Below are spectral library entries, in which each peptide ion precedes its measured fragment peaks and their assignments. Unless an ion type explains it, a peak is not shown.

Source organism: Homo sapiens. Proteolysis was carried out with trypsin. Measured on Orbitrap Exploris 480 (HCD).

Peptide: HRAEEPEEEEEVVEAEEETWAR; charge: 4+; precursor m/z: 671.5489
{159.092, 10} <Imm-W>
{175.119, 21} <y1>
{246.156, 14} <y2>
{432.235, 12} <y3>
{489.717, 10} <b8 2+>
{533.286, 17} <y4>
{554.236, 16} <b9 2+>
{618.760, 33} <b10 2+>
{623.290, 18} <b5>
{662.327, 23} <y5>
{683.281, 100} <b11 2+>
{732.816, 35} <b12 2+>
{773.351, 11} <y6-H2O>
{782.349, 11} <b13 2+>
{791.369, 30} <y6>
{846.871, 9} <b14 2+>
{920.412, 22} <y7>
{978.422, 9} <b8>
{991.451, 24} <y8>
{1120.484, 19} <y9>
Probability: 99%

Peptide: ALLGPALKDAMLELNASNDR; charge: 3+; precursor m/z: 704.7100
{157.134, 64} <a2>
{175.119, 100} <y1>
{185.129, 42} <b2>
{491.214, 17} <y4>
{562.262, 25} <y5>
{676.306, 60} <y6>
{789.388, 40} <y7>
{918.435, 30} <y8>
{950.559, 16} <b10>
{1031.510, 19} <y9>
{1081.623, 15} <b11>
{1348.625, 13} <y12>
Probability: 99%